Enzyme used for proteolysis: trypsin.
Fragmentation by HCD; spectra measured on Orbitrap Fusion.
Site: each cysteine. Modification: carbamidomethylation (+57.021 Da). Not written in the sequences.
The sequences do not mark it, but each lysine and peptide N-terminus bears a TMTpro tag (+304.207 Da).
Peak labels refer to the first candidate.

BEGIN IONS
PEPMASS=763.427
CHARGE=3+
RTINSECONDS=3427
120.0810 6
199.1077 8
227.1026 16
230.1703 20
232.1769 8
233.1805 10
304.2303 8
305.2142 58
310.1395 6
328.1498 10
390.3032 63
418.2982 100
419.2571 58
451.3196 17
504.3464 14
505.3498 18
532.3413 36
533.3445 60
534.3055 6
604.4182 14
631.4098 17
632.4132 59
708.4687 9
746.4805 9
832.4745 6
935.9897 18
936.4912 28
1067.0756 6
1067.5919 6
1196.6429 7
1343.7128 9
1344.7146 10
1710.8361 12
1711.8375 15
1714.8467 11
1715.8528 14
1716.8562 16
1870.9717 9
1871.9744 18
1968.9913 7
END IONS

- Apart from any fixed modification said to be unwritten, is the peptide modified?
  None to report.

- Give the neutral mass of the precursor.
  2287.259 Da. Working: subtract the proton mass 1.00728 from the m/z, then multiply by 3.

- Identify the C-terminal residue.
  The residue is lysine (K).

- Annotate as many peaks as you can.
  imm. F	120.08
intact tag	305.21
int PET-18	310.14
int PET	328.15
a1	390.30
b1	418.30
y4^2+	419.26
y1	451.32
y6^2+	534.31
y3	708.47
b5	832.47
y13^2+	935.99
y13^2+ M+1	936.49
y6	1067.59
y7	1196.64
y8	1343.71
y8 M+1	1344.71
y13	1870.97
y13 M+1	1871.97

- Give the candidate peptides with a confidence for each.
    LPETSLFETEETRK: 99%

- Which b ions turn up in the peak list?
  b1 and b5.

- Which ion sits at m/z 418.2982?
  The signal at m/z 418.2982 is annotated b1: the first residue (L), charge 1+.

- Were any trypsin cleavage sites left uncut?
  1 left uncut: after R13.

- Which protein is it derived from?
  Lysine--tRNA ligase (Kars1, Q5XIM7), residues 437 to 450; number of other genes with the same peptide: 1.